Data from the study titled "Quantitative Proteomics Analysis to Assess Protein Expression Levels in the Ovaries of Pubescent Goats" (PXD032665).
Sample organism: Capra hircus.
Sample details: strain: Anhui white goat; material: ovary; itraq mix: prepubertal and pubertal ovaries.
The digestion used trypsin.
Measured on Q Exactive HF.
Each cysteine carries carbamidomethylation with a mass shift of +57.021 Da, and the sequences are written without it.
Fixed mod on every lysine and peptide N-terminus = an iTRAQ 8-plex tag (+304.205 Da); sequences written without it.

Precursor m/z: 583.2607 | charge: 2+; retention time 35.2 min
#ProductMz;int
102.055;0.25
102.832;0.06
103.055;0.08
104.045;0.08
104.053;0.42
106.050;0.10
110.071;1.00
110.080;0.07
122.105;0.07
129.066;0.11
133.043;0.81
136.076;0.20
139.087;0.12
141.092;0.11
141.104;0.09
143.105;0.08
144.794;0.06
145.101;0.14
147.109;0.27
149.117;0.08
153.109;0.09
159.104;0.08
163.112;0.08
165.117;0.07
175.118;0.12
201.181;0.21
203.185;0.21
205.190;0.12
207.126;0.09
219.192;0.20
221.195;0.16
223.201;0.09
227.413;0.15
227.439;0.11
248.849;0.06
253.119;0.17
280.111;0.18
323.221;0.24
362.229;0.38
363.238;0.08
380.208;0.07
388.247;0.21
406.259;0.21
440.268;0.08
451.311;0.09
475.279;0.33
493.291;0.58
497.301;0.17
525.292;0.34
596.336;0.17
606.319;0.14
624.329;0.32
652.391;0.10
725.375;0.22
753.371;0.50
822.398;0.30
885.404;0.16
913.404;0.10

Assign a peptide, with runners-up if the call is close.
TSMECFS, probability 0.98

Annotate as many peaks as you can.
m/z 106.050: y(1)+
m/z 253.119: y(2)+
m/z 406.259: b(1)+
m/z 493.291: b(2)+
m/z 624.329: b(3)+
m/z 753.371: b(4)+
m/z 913.404: b(5)+
m/z 475.279: b(2)-H2O+
m/z 606.319: b(3)-H2O+
m/z 596.336: a(3)+
m/z 725.375: a(4)+
m/z 885.404: a(5)+
m/z 102.055: E immonium
m/z 104.053: M immonium
m/z 133.043: C(cam) immonium